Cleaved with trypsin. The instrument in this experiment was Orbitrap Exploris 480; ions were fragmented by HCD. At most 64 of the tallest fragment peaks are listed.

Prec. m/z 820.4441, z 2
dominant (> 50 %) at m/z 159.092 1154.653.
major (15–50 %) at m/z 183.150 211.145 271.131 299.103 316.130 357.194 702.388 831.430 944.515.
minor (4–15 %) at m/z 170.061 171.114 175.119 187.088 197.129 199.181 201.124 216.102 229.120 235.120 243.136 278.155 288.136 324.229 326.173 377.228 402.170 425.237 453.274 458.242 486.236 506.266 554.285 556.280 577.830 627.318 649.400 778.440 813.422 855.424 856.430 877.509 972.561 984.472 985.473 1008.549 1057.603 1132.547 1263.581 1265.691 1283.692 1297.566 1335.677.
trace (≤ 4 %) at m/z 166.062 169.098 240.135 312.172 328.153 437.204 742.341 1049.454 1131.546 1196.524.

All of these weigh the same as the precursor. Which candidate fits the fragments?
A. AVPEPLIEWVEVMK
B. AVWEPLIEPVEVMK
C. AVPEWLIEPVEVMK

Answer: B

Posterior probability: 99%
Assignments: 278.155 [y2 +MK], 506.266 [y4 +EV], 702.388 [y6 +PV], 831.430 [y7 +E], 944.515 [y8 +I], 1057.603 [y9 +L], 1154.653 [y10 +P], 577.830 [y10 2+], 1283.692 [y11 +E], 171.114 [b2 +AV], 357.194 [b3 +W], 486.236 [b4 +E], 813.422 [y7-H2O], 1265.691 [y11-H2O], 458.242 [a4], 183.150 [PL-CO internal], 197.129 [PV internal], 201.124 [VE-CO internal], 211.145 [PL internal], 229.120 [VE internal], 243.136 [IE internal], 288.136 [WE-CO internal], 316.130 [WE internal], 324.229 [PLI internal], 326.173 [EPV internal], 453.274 [EPLI internal], 556.280 [PVEVM internal], 159.092 [imm(W)]